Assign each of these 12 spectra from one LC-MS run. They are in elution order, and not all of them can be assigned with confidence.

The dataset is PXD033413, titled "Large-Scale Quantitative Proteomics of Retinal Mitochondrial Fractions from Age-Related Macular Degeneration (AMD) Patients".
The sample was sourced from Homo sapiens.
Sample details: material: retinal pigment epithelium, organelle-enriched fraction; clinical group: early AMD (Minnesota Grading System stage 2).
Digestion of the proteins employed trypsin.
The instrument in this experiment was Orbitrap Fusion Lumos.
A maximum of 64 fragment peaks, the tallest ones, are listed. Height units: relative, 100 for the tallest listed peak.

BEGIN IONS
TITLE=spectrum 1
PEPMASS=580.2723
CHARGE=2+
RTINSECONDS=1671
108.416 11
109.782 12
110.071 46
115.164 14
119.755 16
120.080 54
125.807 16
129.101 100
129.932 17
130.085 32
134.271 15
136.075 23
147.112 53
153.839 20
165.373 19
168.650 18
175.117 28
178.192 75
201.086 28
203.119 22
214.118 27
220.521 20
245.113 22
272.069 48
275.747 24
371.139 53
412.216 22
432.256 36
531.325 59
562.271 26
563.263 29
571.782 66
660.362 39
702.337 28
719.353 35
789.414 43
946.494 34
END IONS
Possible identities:
#1 [-17.0265]-QC[+57.0215]VEEVEKR | 0.99
Assigned peaks:
y(4): 531.325
b(3): 371.139
b(2): 272.069
y(6): 789.414
y(5): 660.362
y(3): 432.256
y(1): 175.117

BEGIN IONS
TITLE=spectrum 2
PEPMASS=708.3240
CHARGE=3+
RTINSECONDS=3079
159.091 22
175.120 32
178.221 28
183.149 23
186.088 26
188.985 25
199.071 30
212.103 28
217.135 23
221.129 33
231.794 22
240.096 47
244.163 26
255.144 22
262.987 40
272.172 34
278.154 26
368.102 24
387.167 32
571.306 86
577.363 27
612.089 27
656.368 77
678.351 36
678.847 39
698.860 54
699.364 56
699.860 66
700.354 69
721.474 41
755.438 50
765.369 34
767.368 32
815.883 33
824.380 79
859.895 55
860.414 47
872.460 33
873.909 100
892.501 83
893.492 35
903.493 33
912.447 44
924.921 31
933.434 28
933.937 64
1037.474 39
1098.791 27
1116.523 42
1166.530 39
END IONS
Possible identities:
#1 EQFADMQDEHHVAEAIPR | 0.90
Assigned peaks:
y(8): 892.501
y(14)^2: 824.380
y(6): 656.368
y(15)^2: 859.895
y(7): 755.438
b(2)-18: 240.096
y(2): 272.172
y(1): 175.120
b(3)-18: 387.167
y(16)-17^2: 924.921
y(16)^2: 933.434
y(2)-17: 255.144

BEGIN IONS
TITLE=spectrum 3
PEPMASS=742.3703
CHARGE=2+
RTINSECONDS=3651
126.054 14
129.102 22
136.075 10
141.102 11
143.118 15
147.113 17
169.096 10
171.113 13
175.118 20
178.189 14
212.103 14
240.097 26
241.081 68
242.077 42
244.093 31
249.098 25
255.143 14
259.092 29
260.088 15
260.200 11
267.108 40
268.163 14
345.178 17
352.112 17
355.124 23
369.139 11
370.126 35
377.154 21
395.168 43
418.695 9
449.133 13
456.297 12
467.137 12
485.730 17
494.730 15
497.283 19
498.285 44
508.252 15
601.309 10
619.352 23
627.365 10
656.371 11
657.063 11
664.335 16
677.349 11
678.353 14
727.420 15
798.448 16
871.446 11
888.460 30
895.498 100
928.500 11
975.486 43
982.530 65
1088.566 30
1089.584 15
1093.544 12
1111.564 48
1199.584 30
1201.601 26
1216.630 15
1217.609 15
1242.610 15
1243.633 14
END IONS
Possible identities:
#1 DSGLESPAAAEAPLR | 0.99
Assigned peaks:
y(9): 895.498
y(10): 982.530
y(11): 1111.564
b(3)-18: 242.077
y(1): 175.118
y(8): 798.448
y(7): 727.420
b(3): 260.088
y(4): 456.297
y(6): 656.371
Likely interfering peptide: EHQISPGDFPSLR [z=2] - b(2) 267.108, b(3) 395.168, b(4) 508.252, y(5) 619.352, y(8) 888.460, y(9) 975.486, y(10) 1088.566, y(11) 1216.630

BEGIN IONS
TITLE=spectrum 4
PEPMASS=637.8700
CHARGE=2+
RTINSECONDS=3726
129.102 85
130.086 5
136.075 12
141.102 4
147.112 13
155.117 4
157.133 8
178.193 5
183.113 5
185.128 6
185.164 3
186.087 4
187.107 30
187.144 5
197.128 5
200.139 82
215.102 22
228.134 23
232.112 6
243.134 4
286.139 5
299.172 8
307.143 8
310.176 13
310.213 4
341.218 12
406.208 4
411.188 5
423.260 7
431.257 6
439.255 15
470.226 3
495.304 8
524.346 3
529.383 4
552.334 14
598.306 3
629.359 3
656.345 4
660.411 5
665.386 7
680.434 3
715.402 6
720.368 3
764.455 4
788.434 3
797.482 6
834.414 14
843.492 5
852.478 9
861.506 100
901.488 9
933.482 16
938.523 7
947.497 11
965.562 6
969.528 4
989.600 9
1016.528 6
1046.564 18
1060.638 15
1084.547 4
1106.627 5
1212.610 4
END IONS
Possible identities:
#1 DVAKPVIELYK | 0.99
Assigned peaks:
y(7): 861.506
y(1)-18: 129.102
a(2): 187.107
b(2): 215.102
int(PVIE): 439.255
y(9): 1060.638
y(1): 147.112
y(2): 310.176
imm(Y): 136.075
b(8): 852.478
y(8): 989.600
y(8)^2: 495.304
y(5): 665.386
y(3): 423.260
int(PVIELY): 715.402
b(9): 965.562
y(7)^2: 431.257
y(1)-17: 130.086
b(3): 286.139
y(7)-18: 843.492
int(PVI): 310.213
y(6): 764.455
prec-17^2: 629.359

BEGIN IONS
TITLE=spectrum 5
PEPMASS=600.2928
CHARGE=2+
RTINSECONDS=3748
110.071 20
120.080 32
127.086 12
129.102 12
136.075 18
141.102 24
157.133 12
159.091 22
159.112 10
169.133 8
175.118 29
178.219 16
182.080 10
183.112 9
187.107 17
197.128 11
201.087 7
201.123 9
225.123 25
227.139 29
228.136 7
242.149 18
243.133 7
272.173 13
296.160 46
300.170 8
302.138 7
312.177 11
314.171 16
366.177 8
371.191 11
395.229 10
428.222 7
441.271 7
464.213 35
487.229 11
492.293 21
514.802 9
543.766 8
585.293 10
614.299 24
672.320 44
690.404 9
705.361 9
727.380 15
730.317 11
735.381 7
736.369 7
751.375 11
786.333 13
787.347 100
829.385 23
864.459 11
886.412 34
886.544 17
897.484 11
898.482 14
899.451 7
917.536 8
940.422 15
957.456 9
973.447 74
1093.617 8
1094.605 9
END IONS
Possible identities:
#1 [+42.0106]-ALSVDSSWHR | 0.99
Assigned peaks:
y(6): 787.347
y(8): 973.447
b(3)-18: 296.160
y(5): 672.320
y(7): 886.412
y(1): 175.118
b(2): 227.139
imm(W): 159.091
imm(H): 110.071
int(SV): 187.107
b(3): 314.171
y(2): 312.177
y(8)^2: 487.229
y(4): 585.293
int(SV-28): 159.112
b(4)-18: 395.229
int(LS-18): 183.112
int(LS): 201.123
y(9)^2: 543.766

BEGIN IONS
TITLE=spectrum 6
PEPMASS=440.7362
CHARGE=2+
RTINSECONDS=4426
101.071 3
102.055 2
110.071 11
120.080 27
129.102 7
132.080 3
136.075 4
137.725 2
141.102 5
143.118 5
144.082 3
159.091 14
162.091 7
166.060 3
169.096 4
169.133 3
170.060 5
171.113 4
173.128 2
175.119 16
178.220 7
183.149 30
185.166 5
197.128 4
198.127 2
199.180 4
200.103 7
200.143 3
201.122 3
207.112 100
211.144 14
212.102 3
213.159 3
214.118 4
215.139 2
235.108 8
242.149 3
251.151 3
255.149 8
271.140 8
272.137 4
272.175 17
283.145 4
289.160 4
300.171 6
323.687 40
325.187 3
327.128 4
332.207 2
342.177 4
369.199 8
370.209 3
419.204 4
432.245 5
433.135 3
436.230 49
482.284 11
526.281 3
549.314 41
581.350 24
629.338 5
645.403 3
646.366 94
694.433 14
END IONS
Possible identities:
#1 SFPLFNR | 0.99
Assigned peaks:
a(2): 207.112
y(5): 646.366
y(3): 436.230
y(4): 549.314
y(5)^2: 323.687
int(PL-28): 183.149
imm(F): 120.080
y(1): 175.119
int(PL): 211.144
b(2): 235.108
y(5)-17: 629.338
y(3)-17: 419.204
y(2): 289.160
y(2)-17: 272.137

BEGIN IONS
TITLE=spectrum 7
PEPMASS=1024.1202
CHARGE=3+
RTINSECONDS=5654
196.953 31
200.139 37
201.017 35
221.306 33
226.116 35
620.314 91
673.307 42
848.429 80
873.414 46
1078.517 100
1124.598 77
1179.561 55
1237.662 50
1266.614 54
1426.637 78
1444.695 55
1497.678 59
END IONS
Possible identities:
#1 NIIEATHMYDNAAEAC[+57.0215]STTEEVFNSPR | 0.90
Assigned peaks:
y(9): 1078.517
y(5): 620.314
y(7): 848.429
y(12): 1426.637
y(13): 1497.678
y(10): 1179.561
y(11): 1266.614
a(2): 200.139

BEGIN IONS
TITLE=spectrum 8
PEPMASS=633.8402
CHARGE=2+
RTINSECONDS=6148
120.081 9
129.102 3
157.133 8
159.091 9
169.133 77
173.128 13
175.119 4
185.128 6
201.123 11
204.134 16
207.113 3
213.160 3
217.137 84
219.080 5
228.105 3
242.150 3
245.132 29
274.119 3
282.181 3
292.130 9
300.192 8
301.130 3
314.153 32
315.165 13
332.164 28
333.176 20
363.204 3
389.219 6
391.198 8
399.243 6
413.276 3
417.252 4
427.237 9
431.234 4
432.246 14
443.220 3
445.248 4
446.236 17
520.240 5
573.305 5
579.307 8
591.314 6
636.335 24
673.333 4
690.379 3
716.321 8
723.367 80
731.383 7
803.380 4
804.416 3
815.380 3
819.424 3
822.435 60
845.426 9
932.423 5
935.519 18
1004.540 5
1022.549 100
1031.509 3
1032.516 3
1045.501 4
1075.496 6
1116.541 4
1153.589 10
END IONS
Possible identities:
#1 LMSLVSGFVEGK | 0.99
Assigned peaks:
y(10): 1022.549
a(2): 217.137
y(7): 723.367
y(8): 822.435
b(3)-18: 314.153
b(2): 245.132
b(3): 332.164
y(6): 636.335
y(3): 333.176
y(9): 935.519
y(2): 204.134
y(4): 432.246
y(3)-18: 315.165
int(SL-28): 173.128
int(SL): 201.123
y(11): 1153.589
b(4)-18: 427.237
int(SGF): 292.130
imm(F): 120.081
int(SLV): 300.192
int(VSGF): 391.198
y(10)-18: 1004.540
int(MS): 219.080
b(4): 445.248
a(4): 417.252
int(MSLV): 431.234
int(SGF-18): 274.119
int(SLV-18): 282.181
y(1)-18: 129.102
int(LV): 213.160
Likely interfering peptide: LAGSLLTQALESHAEGFR [z=3] - y(1) 175.119, b(2) 185.128, b(3) 242.150, y(7) 803.380, y(8) 932.423, y(9) 1045.501, y(10) 1116.541

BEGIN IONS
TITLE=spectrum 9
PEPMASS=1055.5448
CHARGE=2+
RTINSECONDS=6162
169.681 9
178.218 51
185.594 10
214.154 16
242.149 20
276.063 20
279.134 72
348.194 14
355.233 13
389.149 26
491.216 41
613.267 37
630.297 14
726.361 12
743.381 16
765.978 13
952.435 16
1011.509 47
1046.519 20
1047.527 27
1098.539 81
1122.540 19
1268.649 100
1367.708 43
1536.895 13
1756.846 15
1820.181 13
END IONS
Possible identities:
#1 QLLC[+57.0215]DLVGISPSSEHDVLK | 0.90
Assigned peaks:
y(12): 1268.649
y(10): 1098.539
y(9): 1011.509
y(13): 1367.708
b(5)-17: 613.267
int(LC[+57.0215]D): 389.149
b(2): 242.149
int(C[+57.0215]D): 276.063
b(6): 743.381
a(2): 214.154
b(5): 630.297
b(3): 355.233
b(6)-17: 726.361

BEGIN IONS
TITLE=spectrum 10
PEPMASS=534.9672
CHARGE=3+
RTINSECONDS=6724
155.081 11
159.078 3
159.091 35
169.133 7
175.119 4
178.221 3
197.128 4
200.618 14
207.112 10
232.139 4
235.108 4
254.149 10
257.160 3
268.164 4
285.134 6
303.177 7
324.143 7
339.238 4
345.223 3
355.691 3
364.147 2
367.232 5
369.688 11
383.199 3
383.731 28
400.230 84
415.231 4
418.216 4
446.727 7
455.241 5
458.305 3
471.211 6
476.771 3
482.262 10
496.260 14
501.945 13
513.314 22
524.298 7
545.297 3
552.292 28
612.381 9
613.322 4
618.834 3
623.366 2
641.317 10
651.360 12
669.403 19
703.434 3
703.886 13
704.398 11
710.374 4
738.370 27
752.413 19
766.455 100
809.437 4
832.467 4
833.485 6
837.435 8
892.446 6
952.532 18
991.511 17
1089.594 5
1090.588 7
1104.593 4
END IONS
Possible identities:
#1 VPGIFHWPGVLPAGR | 0.99
Assigned peaks:
y(8): 766.455
y(4): 400.230
imm(W): 159.091
int(PGIFH): 552.292
y(8)^2: 383.731
int(PGIFHW): 738.370
y(5): 513.314
y(14)^2: 752.413
y(7): 669.403
y(9): 952.532
b(9): 991.511
y(4)^2: 200.618
b(9)^2: 496.260
y(13)^2: 703.886
y(14)^3: 501.945
b(6): 651.360
int(PG): 155.081
b(3): 254.149
y(6): 612.381
b(7): 837.435
a(2): 169.133
int(HW): 324.143
b(10): 1090.588
y(3): 303.177
int(FH): 285.134
int(FHW): 471.211
int(GIFH): 455.241
y(10): 1089.594
b(4): 367.232
int(PGIF): 415.231
b(2): 197.128
int(PGI): 268.164
a(4): 339.238
y(2): 232.139
y(1): 175.119
y(10)^2: 545.297
y(5)^2: 257.160
y(11)^2: 618.834
y(9)^2: 476.771
y(4)-17: 383.199
a(6): 623.366

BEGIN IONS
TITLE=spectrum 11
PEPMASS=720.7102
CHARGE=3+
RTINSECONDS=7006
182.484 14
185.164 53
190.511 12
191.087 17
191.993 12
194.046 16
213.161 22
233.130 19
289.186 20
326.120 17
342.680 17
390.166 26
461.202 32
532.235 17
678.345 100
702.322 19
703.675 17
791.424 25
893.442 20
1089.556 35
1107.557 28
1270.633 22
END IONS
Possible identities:
#1 LVEDIGHELTYVLPYEAAK | 0.90
Assigned peaks:
y(6): 678.345
a(2): 185.164
b(10)-18: 1089.556
int(PYEA): 461.202
b(10): 1107.557
int(PYE): 390.166
y(7): 791.424
b(2): 213.161
b(11): 1270.633
y(3): 289.186
b(8): 893.442

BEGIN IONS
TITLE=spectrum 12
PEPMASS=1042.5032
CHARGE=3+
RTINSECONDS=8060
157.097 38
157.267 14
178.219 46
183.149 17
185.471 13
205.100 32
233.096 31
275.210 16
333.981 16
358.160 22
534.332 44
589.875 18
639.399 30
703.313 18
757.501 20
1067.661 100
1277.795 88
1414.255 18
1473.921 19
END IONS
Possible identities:
#1 TMLEDLGMDDEGDDDPVPLPNVNAAILKK | 0.60
Assigned peaks:
y(10): 1067.661
y(12): 1277.795
y(10)^2: 534.332
a(2): 205.100
b(2): 233.096
y(12)^2: 639.399
int(LED): 358.160
y(7): 757.501
y(14): 1473.921
y(2): 275.210